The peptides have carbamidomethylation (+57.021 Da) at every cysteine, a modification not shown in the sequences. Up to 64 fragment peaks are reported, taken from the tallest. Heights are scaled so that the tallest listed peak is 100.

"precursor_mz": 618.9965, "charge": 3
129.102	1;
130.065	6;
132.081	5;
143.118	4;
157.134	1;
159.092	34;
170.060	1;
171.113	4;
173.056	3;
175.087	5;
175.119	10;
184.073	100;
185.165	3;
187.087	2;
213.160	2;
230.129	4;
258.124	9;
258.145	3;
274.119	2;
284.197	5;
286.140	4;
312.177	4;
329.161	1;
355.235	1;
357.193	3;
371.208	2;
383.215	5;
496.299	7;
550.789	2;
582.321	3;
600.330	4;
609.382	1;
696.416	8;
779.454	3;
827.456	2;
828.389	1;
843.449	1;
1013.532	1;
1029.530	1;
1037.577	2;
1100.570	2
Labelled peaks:
175.119	y1 +R
312.177	y2 +H
383.215	y3 +A
496.299	y4 +L
609.382	y5 +I
696.416	y6 +S
843.449	y7 +M(ox)
1029.530	y8 +W
1100.570	y9 +A
550.789	y9++
173.056	b2 +DG
286.140	b3 +L
779.454	y7-CH4SO
258.145	a3
284.197	int. AVL
355.235	int. AVLA
357.193	int. GLW
371.208	int. LWA
159.092	Imm-W
Proposed sequence: DGLWAVLAWM(ox)SILAHR (confidence 98%)
Monoisotopic mass: 1853.9611 Da
Precursor error: +3.6 ppm
Intensity explained: 38%
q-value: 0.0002
Observed mass: 1853.968 Da

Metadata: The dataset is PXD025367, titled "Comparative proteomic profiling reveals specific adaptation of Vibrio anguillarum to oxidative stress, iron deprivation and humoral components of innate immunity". Recorded for this sample: organism: Vibrio anguillarum. Proteolysis: trypsin. MS/MS on Q Exactive, fragmentation by HCD.